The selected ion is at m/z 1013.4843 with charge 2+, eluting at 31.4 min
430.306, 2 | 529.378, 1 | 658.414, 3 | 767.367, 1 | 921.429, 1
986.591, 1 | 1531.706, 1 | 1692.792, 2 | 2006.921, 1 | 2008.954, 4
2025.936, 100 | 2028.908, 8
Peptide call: EGFEGEM[Oxidation]DETNIEVGIIK
How sure: 90%
Modified residues: oxidation on M7; Formula: C86H136N20O34S; Mass error: +14.4 ppm; Bond coverage: 5 of 17; Neutral mass: 2024.954 Da; Order not fixed by the main ion series: E1-F3, E4-E9, T10-I12, G15-K18
Peak annotations: 430.306 y4, 529.378 y5, 658.414 y6, 986.591 y9, 1692.792 y15, 2025.936 prec

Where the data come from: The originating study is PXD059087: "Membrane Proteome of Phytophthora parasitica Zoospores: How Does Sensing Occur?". Species sampled: Phytophthora nicotianae. Sample conditions: material: zoospore flagella membrane fraction; time: zoospore stage; medium: V8 liquid medium, then 2% water agar for 7 days, zoospores released in water; extract: membrane-enriched (Mem-PER), SDS-PAGE gel band in-gel tryptic digest. Proteins were cut into peptides with trypsin. The spectra were recorded on timsTOF Pro.